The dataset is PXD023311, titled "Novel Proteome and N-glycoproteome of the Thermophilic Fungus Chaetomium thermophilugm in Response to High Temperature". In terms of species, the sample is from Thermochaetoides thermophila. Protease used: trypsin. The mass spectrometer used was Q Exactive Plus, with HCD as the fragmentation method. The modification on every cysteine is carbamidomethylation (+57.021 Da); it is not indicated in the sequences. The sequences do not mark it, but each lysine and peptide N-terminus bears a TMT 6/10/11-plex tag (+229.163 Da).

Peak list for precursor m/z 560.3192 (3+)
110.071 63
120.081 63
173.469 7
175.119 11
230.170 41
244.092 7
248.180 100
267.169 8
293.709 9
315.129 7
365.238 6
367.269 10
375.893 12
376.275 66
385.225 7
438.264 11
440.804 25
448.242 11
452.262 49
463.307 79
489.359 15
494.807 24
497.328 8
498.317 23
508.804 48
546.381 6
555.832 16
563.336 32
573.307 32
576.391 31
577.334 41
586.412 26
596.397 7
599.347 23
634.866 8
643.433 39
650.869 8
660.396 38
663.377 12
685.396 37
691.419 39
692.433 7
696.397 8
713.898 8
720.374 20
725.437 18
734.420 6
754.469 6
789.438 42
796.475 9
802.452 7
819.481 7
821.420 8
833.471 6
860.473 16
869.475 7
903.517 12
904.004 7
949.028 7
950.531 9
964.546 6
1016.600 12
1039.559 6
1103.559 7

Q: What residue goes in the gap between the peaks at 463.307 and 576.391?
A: The spacing of 113.084 matches leucine or isoleucine (L/I), whose residue mass is 113.084.

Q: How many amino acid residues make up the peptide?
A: Length: 11 residues.

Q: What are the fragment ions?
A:
376.275,y1 +K
463.307,y2 +S
576.391,y3 +L
691.419,y4 +D
819.481,y5 +Q
448.242,b2 +M(+15.99)A
660.396,b4 +LV
789.438,b5 +E
860.473,b6 +A
1103.559,b8 +QD
802.452,y5-NH3
497.328,b3-CH4SO
596.397,b4-CH4SO
725.437,b5-CH4SO
796.475,b6-CH4SO
1039.559,b8-CH4SO
315.129,AQD internal
230.170,intact tag

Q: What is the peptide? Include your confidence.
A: M(+15.99)ALVEAQDLSK 99%

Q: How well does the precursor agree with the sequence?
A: Against the calculated m/z of 560.3198, the error is -1.1 ppm.

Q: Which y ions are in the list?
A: y1, y2, y3, y4 and y5.

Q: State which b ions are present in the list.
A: b2, b4, b5, b6 and b8.